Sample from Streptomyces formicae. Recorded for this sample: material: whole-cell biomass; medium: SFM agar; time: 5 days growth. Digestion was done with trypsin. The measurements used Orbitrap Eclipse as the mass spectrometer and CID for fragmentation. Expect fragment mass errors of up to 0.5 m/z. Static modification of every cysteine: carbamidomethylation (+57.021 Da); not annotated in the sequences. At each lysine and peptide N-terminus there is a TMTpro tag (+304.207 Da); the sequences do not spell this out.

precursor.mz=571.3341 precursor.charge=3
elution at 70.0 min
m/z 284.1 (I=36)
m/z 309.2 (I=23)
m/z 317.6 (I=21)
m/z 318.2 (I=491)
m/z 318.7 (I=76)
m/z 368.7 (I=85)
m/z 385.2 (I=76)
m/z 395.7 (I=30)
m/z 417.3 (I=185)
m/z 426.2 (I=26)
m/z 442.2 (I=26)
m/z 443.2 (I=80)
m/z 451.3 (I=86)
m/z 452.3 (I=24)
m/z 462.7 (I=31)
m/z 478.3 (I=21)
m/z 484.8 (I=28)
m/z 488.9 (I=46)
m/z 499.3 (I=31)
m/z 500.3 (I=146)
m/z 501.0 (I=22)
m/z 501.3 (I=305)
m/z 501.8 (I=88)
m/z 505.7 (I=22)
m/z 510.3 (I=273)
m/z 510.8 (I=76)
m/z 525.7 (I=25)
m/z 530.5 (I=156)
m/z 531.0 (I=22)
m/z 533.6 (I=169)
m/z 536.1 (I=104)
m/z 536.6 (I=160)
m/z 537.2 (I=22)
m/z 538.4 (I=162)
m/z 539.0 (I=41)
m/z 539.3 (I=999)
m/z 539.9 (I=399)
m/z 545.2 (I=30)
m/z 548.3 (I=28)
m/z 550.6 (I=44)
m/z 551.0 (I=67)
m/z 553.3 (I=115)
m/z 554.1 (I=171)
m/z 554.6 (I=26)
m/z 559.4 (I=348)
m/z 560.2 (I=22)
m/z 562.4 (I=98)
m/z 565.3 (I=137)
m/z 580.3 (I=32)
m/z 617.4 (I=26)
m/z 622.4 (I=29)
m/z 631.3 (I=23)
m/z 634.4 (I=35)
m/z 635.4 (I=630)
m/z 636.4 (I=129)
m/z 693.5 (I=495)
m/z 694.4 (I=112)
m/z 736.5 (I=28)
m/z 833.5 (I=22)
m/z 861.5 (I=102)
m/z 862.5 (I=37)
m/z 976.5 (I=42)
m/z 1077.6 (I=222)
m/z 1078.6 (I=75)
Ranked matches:
1. FQIPADTPSK (prob. 99%)
Modifications: only the fixed ones
Formula: C66[13C]14H128N14[15N]4O22
Monoisotopic mass: 1710.9802 Da
Mass error: +0.2 ppm
Bonds covered: 7 of 9
Protein: Secreted subtilisin-like protease (KY5_1731, A0A291Q4X0)
Position in protein: 406-415
Protein's organism: Streptomyces formicae
Observed mass: 1710.980 Da
Marked peaks:
- y1 +K, 451.3
- y2 +S, 538.4
- y3 +P, 635.4
- y3²⁺, 318.2
- y4 +T, 736.5
- y4²⁺, 368.7
- y5²⁺ +D, 426.2
- y7²⁺ +PA, 510.3
- b2 +FQ, 580.3
- b3 +I, 693.5
- b5 +PA, 861.5
- b6 +D, 976.5
- b6²⁺, 488.9
- b7 +T, 1077.6
- b7²⁺, 539.3
- y3-H2O, 617.4
- y5-H2O²⁺, 417.3
- y7-H2O²⁺, 501.3
- b2-H2O, 562.4
- b7-H2O²⁺, 530.5
- y3 iso1, 636.4
- b3 iso1, 694.4
- b5 iso1, 862.5
- b7 iso1, 1078.6